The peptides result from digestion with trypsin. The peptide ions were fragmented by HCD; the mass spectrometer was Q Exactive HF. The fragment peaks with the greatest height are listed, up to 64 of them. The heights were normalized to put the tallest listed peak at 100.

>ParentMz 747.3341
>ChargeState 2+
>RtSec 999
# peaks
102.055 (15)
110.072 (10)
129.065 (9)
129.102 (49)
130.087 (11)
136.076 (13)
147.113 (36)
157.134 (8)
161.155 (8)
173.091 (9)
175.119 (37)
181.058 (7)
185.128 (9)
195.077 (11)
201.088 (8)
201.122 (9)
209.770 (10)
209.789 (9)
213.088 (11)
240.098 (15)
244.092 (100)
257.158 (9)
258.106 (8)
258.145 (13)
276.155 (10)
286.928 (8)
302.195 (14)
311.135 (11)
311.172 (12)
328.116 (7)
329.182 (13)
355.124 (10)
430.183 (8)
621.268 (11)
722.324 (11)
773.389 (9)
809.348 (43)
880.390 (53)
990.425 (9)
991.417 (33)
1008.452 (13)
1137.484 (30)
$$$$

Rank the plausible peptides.
GDALEQASTSEEEK [99%]

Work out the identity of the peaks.
y1+ at 147.11, y2+ at 276.16, y5+ at 621.27, y6+ at 722.32, y7+ at 809.35, y8+ at 880.39, y9+ at 1008.45, y10+ at 1137.48, b3+ at 244.09, y1-H2O+ at 129.10, y1-NH3+ at 130.09, y2-H2O+ at 258.15, y9-H2O+ at 990.43, y9-NH3+ at 991.42, internal AL-CO at 157.13, internal AL at 185.13, internal EQ-H2O at 240.10, internal EQ at 258.11, imm(E) at 102.06

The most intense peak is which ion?
The signal at m/z 244.092 is annotated b3+: the first 3 residues (GDA), charge 1+.